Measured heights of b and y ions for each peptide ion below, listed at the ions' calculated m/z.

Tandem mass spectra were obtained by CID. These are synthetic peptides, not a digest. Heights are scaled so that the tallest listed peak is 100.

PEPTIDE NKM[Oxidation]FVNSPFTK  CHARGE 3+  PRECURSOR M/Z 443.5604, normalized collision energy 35
147.113	1	y_1
243.145	1	b_2
246.644	4	y_4(2+)
269.128	1	b_4(2+)
290.160	4	y_5(2+)
318.662	83	b_5(2+)
347.182	12	y_6(2+)
375.684	15	b_6(2+)
390.181	3	b_3
395.229	4	y_3
396.716	4	y_7(2+)
419.200	22	b_7(2+)
492.282	29	y_4
537.249	28	b_4
541.260	1	b_9(2+)
543.768	6	y_9(2+)
579.314	29	y_5
591.784	7	b_10(2+)
607.816	6	y_10(2+)
636.317	12	b_5
693.357	100	y_6
750.360	1	b_6

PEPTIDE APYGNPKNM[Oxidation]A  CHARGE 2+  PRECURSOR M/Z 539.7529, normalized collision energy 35
169.097	5	b_2
237.090	4	y_2
332.160	8	b_3
345.666	1	y_6(2+)
351.133	8	y_3
389.182	7	b_4
455.708	15	y_8(2+)
479.228	5	y_4
495.229	19	b_9(2+)
503.225	33	b_5
504.234	100	y_9(2+)
576.281	57	y_5
600.278	1	b_6
690.324	11	y_6
728.373	10	b_7
747.345	31	y_7
842.416	3	b_8
910.409	24	y_8

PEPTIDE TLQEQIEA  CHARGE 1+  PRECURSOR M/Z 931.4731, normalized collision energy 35
343.198	2	b_3
460.240	4	y_4
472.240	6	b_4
589.283	5	y_5
600.299	25	b_5
713.383	100	b_6
717.341	11	y_6
842.425	68	b_7

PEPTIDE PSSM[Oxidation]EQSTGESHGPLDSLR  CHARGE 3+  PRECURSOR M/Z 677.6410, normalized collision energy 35
272.124	2	b_3
288.203	2	y_2
375.235	47	y_3
379.214	4	y_7(2+)
419.159	7	b_4
447.743	23	y_8(2+)
490.262	11	y_4
491.259	26	y_9(2+)
548.202	16	b_5
555.781	7	y_10(2+)
584.291	11	y_11(2+)
603.346	9	y_5
634.815	28	y_12(2+)
637.751	21	b_12(2+)
666.262	88	b_13(2+)
700.399	54	y_6
742.360	32	y_14(2+)
757.420	98	y_7
763.293	5	b_7
771.330	11	b_15(2+)
806.882	53	y_15(2+)
828.844	30	b_16(2+)
864.340	7	b_8
872.360	11	b_17(2+)
880.399	25	y_16(2+)
894.479	32	y_8
921.362	4	b_9
923.915	100	y_17(2+)
928.902	12	b_18(2+)
967.431	67	y_18(2+)
981.511	19	y_9
1050.404	12	b_10
1110.554	5	y_10
1137.436	9	b_11
1167.575	2	y_11
1268.623	2	y_12
1355.655	2	y_13

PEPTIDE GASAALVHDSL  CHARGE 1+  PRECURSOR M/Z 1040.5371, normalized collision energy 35
334.161	2	y_3
358.172	2	b_5
471.256	78	b_6
570.325	44	b_7
683.372	15	y_6
707.383	59	b_8
754.409	17	y_7
822.410	100	b_9
825.446	8	y_8
909.442	68	b_10
912.479	15	y_9

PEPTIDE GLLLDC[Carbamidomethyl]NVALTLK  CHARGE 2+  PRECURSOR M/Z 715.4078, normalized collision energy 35
260.197	7	y_2
284.197	21	b_3
361.245	33	y_3
397.281	14	b_4
459.758	4	y_8(2+)
474.329	22	y_4
512.308	14	b_5
545.366	28	y_5
573.813	25	y_10(2+)
630.355	72	y_11(2+)
644.434	12	y_6
672.339	6	b_6
686.897	3	y_12(2+)
758.477	14	y_7
786.381	4	b_7
885.450	15	b_8
918.508	36	y_8
956.487	17	b_9
1033.535	100	y_9
1069.571	35	b_10
1146.619	44	y_10
1170.619	11	b_11
1259.703	3	y_11
1283.703	10	b_12

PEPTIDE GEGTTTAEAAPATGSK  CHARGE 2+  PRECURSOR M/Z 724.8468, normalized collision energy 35
244.093	2	b_3
291.166	5	y_3
345.140	6	b_4
351.693	2	y_8(2+)
392.214	5	y_4
416.214	2	y_9(2+)
446.188	3	b_5
463.251	2	y_5
547.236	7	b_6
552.780	2	y_12(2+)
560.304	100	y_6
618.273	11	b_7
631.341	70	y_7
696.336	8	y_15(2+)
702.378	60	y_8
747.316	7	b_8
818.353	23	b_9
831.421	67	y_9
889.390	32	b_10
902.458	45	y_10
986.443	3	b_11
1003.505	32	y_11
1057.480	4	b_12
1104.553	20	y_12
1158.527	5	b_13
1205.601	2	y_13
1302.581	3	b_15